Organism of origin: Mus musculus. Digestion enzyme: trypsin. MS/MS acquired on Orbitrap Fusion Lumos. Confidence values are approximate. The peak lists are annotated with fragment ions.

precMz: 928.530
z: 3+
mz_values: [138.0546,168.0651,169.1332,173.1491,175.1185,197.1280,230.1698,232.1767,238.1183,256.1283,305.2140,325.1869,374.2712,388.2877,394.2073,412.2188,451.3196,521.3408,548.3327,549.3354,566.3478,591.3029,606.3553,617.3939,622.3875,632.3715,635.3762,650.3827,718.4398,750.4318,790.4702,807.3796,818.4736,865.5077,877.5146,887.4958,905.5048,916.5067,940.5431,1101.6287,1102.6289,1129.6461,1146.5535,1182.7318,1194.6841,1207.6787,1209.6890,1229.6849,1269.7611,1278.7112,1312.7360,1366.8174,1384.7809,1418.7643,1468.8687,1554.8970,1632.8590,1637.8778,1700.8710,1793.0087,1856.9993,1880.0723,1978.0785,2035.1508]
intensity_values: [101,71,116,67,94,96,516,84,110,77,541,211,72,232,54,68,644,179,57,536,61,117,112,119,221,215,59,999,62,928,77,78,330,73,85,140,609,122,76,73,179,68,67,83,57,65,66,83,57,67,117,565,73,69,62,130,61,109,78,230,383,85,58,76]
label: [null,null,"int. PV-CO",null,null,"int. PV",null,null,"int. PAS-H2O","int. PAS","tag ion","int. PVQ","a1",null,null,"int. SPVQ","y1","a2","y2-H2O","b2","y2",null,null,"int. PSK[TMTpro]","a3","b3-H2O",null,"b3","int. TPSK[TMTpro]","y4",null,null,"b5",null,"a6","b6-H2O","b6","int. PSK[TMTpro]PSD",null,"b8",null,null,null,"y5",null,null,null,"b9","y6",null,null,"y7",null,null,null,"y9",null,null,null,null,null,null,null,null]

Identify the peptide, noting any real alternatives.
1. [TMTpro]-PFTPASPVQSTPSK[TMTpro]PSDK[TMTpro] (99%)

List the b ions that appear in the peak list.
b2, b3, b5, b6, b8 and b9.

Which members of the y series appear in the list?
y1, y2, y4, y5, y6, y7 and y9.